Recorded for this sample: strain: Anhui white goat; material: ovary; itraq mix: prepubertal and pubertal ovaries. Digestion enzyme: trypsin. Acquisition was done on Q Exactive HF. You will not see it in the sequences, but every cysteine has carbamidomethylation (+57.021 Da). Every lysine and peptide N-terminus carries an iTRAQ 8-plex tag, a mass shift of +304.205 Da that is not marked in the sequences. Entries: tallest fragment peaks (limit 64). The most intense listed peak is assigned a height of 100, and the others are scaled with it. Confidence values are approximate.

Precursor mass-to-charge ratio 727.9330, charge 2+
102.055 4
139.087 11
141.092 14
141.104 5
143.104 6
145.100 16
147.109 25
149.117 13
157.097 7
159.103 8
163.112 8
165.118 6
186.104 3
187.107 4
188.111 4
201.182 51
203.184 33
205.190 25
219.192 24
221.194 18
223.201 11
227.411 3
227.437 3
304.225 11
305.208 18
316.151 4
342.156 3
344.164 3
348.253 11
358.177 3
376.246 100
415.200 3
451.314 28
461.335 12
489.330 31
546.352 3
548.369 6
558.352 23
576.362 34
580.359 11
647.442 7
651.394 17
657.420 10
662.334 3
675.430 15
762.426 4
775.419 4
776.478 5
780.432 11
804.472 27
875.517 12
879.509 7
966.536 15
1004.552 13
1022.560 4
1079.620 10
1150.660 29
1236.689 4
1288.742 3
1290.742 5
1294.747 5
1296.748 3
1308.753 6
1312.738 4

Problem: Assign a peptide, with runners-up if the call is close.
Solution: ALSVEAEK [0.99]

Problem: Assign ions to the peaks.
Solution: 376.246 (b1), 576.362 (b3), 489.330 (b2), 451.314 (y1), 804.472 (b5), 558.352 (b3-H2O), 651.394 (y3), 966.536 (y6), 675.430 (b4), 1004.552 (b7), 875.517 (b6), 461.335 (a2), 580.359 (y2), 780.432 (y4), 348.253 (a1), 657.420 (b4-H2O), 1079.620 (y7), 879.509 (y5), 548.369 (a3), 776.478 (a5), 102.055 (Imm-E), 187.107 (internal SV), 762.426 (y4-H2O), 316.151 (internal SVE)

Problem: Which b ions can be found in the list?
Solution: b1, b2, b3, b4, b5, b6 and b7.

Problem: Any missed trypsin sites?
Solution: It has none.

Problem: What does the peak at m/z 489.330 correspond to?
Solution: The ion b2 gives the peak at m/z 489.330; it corresponds to the first 2 residues (AL), charge 1+.

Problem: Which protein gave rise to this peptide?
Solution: RNA-binding protein RO60 (RO60, A0A452F4E3), residues 217 to 224 (not unique: other genes encoding it, 1).